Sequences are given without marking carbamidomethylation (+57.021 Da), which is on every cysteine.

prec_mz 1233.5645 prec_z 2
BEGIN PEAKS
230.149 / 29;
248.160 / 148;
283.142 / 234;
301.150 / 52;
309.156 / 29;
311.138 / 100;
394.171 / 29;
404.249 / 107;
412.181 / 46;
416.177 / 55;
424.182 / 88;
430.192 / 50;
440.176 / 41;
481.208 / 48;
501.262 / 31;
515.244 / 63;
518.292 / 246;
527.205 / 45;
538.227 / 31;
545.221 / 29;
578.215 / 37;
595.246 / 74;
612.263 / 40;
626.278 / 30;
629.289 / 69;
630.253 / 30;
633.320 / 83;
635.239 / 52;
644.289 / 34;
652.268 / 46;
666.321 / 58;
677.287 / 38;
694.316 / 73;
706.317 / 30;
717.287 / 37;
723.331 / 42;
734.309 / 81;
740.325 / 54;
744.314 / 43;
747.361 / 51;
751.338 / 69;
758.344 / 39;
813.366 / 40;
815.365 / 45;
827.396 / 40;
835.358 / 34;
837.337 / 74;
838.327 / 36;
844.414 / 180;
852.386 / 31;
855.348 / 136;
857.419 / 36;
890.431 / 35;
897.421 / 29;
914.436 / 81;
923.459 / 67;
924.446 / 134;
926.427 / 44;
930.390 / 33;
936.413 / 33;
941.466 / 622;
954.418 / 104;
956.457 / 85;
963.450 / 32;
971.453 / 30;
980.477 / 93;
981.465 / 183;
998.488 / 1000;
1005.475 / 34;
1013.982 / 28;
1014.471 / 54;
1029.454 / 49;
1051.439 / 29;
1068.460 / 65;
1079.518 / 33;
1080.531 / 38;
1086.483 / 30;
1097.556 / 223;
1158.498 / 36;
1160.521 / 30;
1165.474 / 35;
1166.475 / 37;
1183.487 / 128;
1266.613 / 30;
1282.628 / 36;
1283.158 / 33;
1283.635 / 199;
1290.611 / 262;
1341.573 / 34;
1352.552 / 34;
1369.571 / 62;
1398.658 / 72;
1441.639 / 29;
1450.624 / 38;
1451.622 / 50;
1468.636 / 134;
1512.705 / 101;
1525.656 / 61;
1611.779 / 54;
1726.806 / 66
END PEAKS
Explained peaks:
y_2 +TK 248.160
y_4 +GV 404.249
y_5 +N 518.292
y_6 +D 633.320
y_7 +N 747.361
y_8 +P 844.414
y_9 +P 941.466
y_10 +G 998.488
y_11 +V 1097.556
y_12 +W 1283.635
y_13 +D 1398.658
y_14 +N 1512.705
y_15 +V 1611.779
y_16 +D 1726.806
y_18(2+) +GK 956.457
y_19(2+) +N(+0.98) 1013.982
b_2 +YF 311.138
b_3 +E 440.176
b_6 +N(+0.98)GK 740.325
b_7 +D 855.348
b_8 +V 954.418
b_9 +N 1068.460
b_10 +D 1183.487
b_11 +W 1369.571
b_12 +V 1468.636
b_13 +G 1525.656
y_2-18 230.149
y_5-17 501.262
y_9-18 923.459
y_9-17 924.446
y_10-18 980.477
y_10-17 981.465
y_11-17 1080.531
y_12-17 1266.613
b_7-18 837.337
b_7-17 838.327
b_8-18 936.413
b_9-17 1051.439
b_10-18 1165.474
b_12-18 1450.624
a_2 283.142
a_3 412.181
a_8 926.427
a_11 1341.573
internal N(+0.98)GK 301.150
internal PPN 309.156
internal N(+0.98)GKD 416.177
internal PPND 424.182
internal EN(+0.98)GK 430.192
internal PPNDN 538.227
internal PPNDNG 595.246
b_10-18+i 1166.475
b_12-18+i 1451.622
What it could be:
1. YFEN(+0.98)GKDVNDWVGPPNDNGVTK (confidence 0.99)
Calculated mass: 2465.1135 Da | Backbone bonds with an ion: 17 of 21 | Organism: Homo sapiens | Neutral mass: 2465.114 Da

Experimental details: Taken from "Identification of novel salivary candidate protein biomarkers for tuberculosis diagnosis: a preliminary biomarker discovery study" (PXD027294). The sample was sourced from Homo sapiens. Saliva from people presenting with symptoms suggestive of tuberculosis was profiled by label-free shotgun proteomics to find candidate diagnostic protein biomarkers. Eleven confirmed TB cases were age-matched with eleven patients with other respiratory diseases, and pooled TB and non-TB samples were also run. Salivary proteins methanol/chloroform precipitated, FASP trypsin digestion, C18 desalting; nanoLC C18 (60 min 6-40% acetonitrile gradient) on Q Exactive Orbitrap, top-10 data-dependent acquisition, positive mode. Experimental condition: material: saliva. The peptides result from digestion with trypsin. Mass spectrometer Q Exactive, fragmentation HCD.